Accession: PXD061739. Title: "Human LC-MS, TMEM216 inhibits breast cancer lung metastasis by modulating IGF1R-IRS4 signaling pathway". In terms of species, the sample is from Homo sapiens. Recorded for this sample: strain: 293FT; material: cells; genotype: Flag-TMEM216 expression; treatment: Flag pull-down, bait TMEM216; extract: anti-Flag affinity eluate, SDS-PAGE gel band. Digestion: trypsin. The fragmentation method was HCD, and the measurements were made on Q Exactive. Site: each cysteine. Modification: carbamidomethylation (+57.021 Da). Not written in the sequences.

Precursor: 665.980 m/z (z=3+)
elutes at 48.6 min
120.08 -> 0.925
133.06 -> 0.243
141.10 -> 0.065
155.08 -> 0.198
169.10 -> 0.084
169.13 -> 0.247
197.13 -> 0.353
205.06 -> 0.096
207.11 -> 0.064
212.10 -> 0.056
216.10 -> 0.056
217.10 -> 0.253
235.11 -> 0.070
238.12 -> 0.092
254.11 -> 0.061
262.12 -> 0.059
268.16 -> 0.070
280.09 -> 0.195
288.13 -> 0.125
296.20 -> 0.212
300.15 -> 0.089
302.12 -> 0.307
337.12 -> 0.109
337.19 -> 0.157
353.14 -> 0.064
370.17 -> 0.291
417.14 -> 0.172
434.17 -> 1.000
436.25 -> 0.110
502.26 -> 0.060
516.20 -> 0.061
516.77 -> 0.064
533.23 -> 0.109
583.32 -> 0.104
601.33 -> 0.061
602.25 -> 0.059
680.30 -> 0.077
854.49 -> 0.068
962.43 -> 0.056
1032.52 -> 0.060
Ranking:
1. FSAPVVPSSFNFGGPAPGM[Oxidation]N: 90%
Molecular formula: C91H130N22O27S; Monoisotopic mass: 1994.9196 Da; Intensity explained: 87%; Protein match: Importin-7 (IPO7, O95373); Location: 1019-1038
Fragment ions:
120.08 -> 0.925 <immonium F>
133.06 -> 0.243 <y1>
141.10 -> 0.065 <int. AP-CO>
155.08 -> 0.198 <int. GP>
169.10 -> 0.084 <int. AP>
169.13 -> 0.247 <int. PV-CO>
197.13 -> 0.353 <int. PV>
205.06 -> 0.096 <int. GM[Oxidation]>
207.11 -> 0.064 <a2>
212.10 -> 0.056 <int. GGP>
216.10 -> 0.056 <y2-CH4SO>
217.10 -> 0.253 <b2-H2O>
235.11 -> 0.070 <b2>
238.12 -> 0.092 <unassigned>
254.11 -> 0.061 <unassigned>
262.12 -> 0.059 <int. FN>
268.16 -> 0.070 <int. APV>
280.09 -> 0.195 <y2>
288.13 -> 0.125 <b3-H2O>
296.20 -> 0.212 <int. PVV>
300.15 -> 0.089 <unassigned>
302.12 -> 0.307 <int. PGM[Oxidation]>
337.12 -> 0.109 <y3>
337.19 -> 0.157 <unassigned>
353.14 -> 0.064 <unassigned>
370.17 -> 0.291 <y4-CH4SO>
417.14 -> 0.172 <y4-NH3>
434.17 -> 1.000 <y4>
436.25 -> 0.110 <unassigned>
502.26 -> 0.060 <b5>
516.20 -> 0.061 <unassigned>
516.77 -> 0.064 <unassigned>
533.23 -> 0.109 <int. PSSFN>
583.32 -> 0.104 <b6-H2O>
601.33 -> 0.061 <b6>
602.25 -> 0.059 <y6>
680.30 -> 0.077 <int. PSSFNF>
854.49 -> 0.068 <unassigned>
962.43 -> 0.056 <unassigned>
1032.52 -> 0.060 <unassigned>